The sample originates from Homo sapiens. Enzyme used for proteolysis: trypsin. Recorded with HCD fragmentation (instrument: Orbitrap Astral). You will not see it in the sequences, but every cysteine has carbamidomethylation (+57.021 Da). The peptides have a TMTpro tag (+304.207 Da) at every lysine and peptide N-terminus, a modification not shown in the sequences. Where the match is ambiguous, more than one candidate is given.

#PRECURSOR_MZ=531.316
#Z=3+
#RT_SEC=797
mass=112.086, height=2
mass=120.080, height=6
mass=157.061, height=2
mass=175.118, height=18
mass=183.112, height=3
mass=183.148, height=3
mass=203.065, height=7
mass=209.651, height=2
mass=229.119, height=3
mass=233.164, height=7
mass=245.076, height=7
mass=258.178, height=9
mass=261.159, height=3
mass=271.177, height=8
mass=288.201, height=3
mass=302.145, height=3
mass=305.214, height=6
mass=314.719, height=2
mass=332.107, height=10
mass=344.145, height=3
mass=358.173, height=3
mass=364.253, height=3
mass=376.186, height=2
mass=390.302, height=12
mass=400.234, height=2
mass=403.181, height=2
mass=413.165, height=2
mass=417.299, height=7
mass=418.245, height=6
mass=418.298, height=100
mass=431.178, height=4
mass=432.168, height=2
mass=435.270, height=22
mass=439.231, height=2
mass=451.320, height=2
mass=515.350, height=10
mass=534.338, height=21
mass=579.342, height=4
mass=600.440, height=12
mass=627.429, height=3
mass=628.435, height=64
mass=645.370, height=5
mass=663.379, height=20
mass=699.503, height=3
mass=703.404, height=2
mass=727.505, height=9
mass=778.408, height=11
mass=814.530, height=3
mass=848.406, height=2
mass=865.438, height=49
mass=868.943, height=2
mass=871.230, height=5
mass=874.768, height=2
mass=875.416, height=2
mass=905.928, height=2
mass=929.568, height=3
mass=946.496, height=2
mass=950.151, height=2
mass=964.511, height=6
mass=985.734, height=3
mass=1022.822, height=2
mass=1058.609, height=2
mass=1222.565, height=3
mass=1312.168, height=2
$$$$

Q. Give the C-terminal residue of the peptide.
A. R, arginine.

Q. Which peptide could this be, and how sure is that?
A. LPLVSDEVFIR
Reliability: 99%

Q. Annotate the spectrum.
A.
175.12: y1
288.20: y2
435.27: y3
534.34: y4
663.38: y5
778.41: y6
865.44: y7
964.51: y8
418.30: b1
515.35: b2
628.44: b3
727.51: b4
814.53: b5
929.57: b6
1058.61: b7
271.18: y2-NH3
418.25: y3-NH3
645.37: y5-H2O
848.41: y7-NH3
946.50: y8-H2O
390.30: a1
600.44: a3
699.50: a4
203.07: int(SD)
229.12: int(EV)
233.16: int(FI-CO)
245.08: int(DE)
261.16: int(FI)
332.11: int(SDE)
344.15: int(DEV)
358.17: int(EVF-H2O)
376.19: int(EVF)
431.18: int(VSDE)
112.09: imm R-NH3
120.08: imm F
305.21: tag ion

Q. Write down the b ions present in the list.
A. b1, b2, b3, b4, b5, b6 and b7.

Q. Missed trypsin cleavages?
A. None were missed.